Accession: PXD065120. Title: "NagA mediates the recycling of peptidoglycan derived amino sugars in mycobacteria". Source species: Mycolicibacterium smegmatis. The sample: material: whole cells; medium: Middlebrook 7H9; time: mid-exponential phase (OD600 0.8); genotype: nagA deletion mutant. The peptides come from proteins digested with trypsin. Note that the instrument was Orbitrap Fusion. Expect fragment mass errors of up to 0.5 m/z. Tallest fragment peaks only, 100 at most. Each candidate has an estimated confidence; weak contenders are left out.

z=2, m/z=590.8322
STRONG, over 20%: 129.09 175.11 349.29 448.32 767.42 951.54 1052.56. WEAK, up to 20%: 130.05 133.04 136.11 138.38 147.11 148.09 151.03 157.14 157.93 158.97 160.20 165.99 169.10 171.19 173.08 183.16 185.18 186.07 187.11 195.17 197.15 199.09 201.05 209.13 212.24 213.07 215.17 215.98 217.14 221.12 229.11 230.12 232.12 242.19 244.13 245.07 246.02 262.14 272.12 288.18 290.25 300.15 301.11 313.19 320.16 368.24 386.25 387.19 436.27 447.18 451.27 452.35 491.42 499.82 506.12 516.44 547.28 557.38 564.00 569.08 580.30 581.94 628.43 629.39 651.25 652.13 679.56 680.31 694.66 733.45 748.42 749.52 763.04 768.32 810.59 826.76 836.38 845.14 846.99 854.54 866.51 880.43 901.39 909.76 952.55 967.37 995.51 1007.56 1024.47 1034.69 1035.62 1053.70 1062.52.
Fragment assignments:
147.11: y1
262.14: y2
349.29: y3
448.32: y4
547.28: y5
767.42: y7
880.43: y8
951.54: y9
1052.56: y10
230.12: b2
301.11: b3
733.45: b7
129.09: y1-18
244.13: y2-18
245.07: y2-17
212.24: b2-18
386.25: a4
581.94: parent-18^2
136.11: imm(Y)
768.32: y7 isotope
952.55: y9 isotope
1053.70: y10 isotope
Peptide candidates:
1) KTAIGYVVSDK [99%]
Mods: none | Formula: C53H89N13O17 | Theoretical neutral mass: 1179.6499 Da | Share of listed intensity explained: 41% | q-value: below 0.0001 | Protein: Small ribosomal subunit protein uS17 (rpsQ, A0QSE0) | Taxon: Mycolicibacterium smegmatis | Measured neutral mass: 1179.650 Da